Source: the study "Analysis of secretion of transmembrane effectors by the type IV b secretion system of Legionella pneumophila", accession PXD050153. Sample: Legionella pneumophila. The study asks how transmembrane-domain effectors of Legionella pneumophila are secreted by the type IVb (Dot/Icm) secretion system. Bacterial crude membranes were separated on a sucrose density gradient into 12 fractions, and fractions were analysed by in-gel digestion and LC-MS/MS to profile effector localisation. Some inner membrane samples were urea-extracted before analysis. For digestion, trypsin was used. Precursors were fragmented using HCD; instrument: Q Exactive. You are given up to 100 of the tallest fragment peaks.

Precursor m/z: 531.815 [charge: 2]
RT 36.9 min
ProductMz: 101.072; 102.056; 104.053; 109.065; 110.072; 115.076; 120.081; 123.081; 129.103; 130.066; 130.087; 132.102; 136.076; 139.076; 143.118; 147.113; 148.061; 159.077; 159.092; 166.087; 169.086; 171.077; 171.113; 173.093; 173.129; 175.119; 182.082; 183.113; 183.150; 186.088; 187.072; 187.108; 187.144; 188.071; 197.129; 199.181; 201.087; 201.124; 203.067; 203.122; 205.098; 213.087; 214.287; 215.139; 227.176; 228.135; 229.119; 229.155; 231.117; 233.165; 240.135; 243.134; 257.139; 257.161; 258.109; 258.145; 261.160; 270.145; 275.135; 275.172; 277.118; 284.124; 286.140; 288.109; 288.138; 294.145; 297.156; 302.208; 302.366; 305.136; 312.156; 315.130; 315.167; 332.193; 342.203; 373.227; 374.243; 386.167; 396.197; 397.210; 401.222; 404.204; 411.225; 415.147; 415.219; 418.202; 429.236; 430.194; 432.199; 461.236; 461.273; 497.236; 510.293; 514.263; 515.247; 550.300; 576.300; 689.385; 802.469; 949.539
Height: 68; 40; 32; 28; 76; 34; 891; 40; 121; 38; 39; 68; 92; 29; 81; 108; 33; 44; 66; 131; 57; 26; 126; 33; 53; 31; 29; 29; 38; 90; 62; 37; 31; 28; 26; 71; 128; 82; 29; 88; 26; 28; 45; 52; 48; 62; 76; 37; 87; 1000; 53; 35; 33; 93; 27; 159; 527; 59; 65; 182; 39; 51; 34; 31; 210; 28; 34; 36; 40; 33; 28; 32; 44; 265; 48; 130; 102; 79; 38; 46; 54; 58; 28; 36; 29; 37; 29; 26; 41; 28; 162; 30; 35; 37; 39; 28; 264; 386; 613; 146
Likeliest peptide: LFLLDSVQK
Estimated probability: 99%
PTMs: none | Formula: C50H83N11O14 | Share of listed intensity explained: 59% | Backbone bonds with an ion: 8 of 8 | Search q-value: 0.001 | Protein's organism: Legionella pneumophila | Precursor neutral mass: 1061.615 Da | Stretches of unproven order: none
Fragment matches: 101.072 immonium Q; 120.081 immonium F; 129.103 y1-H2O; 130.087 y1-NH3; 147.113 y1; 187.108 int(SV); 199.181 int(LL-CO); 201.124 int(LD-CO); 203.067 int(DS); 227.176 int(LL); 228.135 int(VQ); 229.119 int(LD); 233.165 a2; 257.161 y2-H2O; 258.145 y2-NH3; 261.160 b2; 275.172 y2; 297.156 int(SVQ-H2O); 315.167 int(SVQ); 342.203 int(LLD); 374.243 b3; 415.219 int(LDSV); 429.236 int(LLDS); 430.194 int(DSVQ); 461.273 y4; 576.300 y5; 689.385 b6; 802.469 y7; 949.539 y8